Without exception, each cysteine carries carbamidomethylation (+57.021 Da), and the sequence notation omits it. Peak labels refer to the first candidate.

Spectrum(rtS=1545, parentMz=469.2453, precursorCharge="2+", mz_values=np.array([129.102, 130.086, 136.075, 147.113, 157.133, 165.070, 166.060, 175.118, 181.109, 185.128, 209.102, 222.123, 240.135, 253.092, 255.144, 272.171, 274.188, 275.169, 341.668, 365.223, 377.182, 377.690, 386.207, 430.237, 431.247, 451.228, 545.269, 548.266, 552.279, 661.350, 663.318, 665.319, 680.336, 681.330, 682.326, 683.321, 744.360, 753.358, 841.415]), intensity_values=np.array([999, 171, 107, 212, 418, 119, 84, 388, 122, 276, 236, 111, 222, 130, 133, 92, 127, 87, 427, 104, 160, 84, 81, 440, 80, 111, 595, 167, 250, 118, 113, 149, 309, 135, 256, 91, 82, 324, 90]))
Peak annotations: {"157.133": "a2", "175.118": "y1", "181.109": "AH-CO internal", "185.128": "b2", "209.102": "AH internal", "253.092": "HN[Deamidated] internal", "255.144": "y2-NH3", "272.171": "y2", "341.668": "y6 2+", "377.182": "y7 2+", "430.237": "y4", "545.269": "y5", "682.326": "y6", "753.358": "y7"}
Best candidate: ALAHN[Deamidated]GTPR (0.99)
Calculated mass: 936.4777 Da; Mass error: -1.8 ppm; Cleavages seen: 6 of 8; Observed mass: 936.476 Da; Order taken from the database: A1-L2, G6-T7

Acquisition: Source organism: Rattus norvegicus. The peptides result from digestion with trypsin. Data acquired on Q Exactive.